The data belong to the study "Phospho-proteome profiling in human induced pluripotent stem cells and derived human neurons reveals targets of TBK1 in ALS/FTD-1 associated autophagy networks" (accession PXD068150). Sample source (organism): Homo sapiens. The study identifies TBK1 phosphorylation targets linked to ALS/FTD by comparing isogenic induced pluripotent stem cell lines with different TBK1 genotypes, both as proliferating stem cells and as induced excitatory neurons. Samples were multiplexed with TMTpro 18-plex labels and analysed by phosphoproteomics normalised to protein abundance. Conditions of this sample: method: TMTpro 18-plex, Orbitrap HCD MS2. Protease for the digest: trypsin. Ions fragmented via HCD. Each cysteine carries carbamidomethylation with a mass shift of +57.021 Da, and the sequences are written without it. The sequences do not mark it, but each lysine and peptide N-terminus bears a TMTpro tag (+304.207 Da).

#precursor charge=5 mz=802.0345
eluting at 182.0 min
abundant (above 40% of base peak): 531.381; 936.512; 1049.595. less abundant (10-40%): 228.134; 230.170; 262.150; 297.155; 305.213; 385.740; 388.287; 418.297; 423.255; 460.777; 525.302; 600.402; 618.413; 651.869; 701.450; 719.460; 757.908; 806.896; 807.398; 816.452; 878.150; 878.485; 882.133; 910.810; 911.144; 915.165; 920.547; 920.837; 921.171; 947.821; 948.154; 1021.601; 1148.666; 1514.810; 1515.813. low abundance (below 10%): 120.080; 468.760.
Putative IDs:
  LLSTCGLVQSVELQEKPDLAES(ph)PKESR, 0.90
Chemical formula: C152[13C]21H293N38[15N]6O58PS
Precursor mass error: +1.1 ppm
Explained intensity: 67%
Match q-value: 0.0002
Protein: Ribosomal RNA-processing protein 7 homolog A (RRP7A, Q9Y3A4)
Precursor neutral mass: 4005.136 Da
Residues whose order the peaks leave open: C5-G6, S10-K16, P17-S22, P23-E25, S26-R27
Annotation: 262.150 y(2) | 920.547 y(5) | 460.777 y(5)^2 | 806.896 y(11)^2 | 910.810 y(18)^3 | 418.297 b(1) | 531.381 b(2) | 618.413 b(3) | 719.460 b(4) | 936.512 b(6) | 1049.595 b(7) | 1148.666 b(8) | 651.869 y(9)-98^2 | 1514.810 y(11)-98 | 757.908 y(11)-98^2 | 600.402 b(3)-18 | 701.450 b(4)-18 | 1021.601 a(7) | 228.134 internal VQ | 305.213 cleaved tag | 807.398 y(11)^2 M+1 | 911.144 y(18)^3 M+1 | 1515.813 y(11)-98 M+1